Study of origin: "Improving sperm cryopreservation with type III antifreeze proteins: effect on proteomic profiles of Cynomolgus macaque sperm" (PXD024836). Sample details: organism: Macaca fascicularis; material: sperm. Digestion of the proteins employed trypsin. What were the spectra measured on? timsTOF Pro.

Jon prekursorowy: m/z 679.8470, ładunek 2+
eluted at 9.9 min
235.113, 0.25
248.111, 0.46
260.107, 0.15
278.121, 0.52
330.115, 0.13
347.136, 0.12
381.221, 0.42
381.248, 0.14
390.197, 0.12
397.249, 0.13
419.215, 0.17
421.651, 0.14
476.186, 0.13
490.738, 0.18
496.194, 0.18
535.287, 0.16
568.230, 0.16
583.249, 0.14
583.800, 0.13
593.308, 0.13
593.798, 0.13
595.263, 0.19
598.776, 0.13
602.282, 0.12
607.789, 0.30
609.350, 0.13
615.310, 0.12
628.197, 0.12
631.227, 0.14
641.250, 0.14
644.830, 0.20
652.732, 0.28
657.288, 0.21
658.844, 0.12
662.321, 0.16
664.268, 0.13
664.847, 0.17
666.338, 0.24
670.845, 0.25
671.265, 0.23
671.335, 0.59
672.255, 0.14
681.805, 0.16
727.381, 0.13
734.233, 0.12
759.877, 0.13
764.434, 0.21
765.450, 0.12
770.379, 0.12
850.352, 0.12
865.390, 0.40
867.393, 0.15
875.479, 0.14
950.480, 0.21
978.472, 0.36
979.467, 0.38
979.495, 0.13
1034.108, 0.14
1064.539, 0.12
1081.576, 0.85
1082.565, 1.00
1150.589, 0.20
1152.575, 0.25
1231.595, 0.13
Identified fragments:
b3-H2O 260.11
b3 278.12
b4-H2O 347.14
y3 381.22
b5 496.19
b6 595.26
p-H2O^2 670.85
p-NH3^2 671.34
y7 764.43
b9 865.39
a10 950.48
b10 978.47
b10 M+1 979.47
y10-NH3 1064.54
y10 1081.58
y11 1150.59
Best candidate: AHS(-18.01)SMVGVNLPHK
Estimated probability: 90%
Lower-ranked matches: none
Modified residues: dehydration on S3
Molecular formula: C59H95N19O16S
Calculated monoisotopic mass: 1357.6925 Da
Precursor error: -9.6 ppm
Explained intensity: 37%
Cleavages seen: 6 of 12
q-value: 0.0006
Observed mass: 1357.679 Da
Order not fixed by the main ion series: A1-H2, S4-M5, G7-N9, P11-K13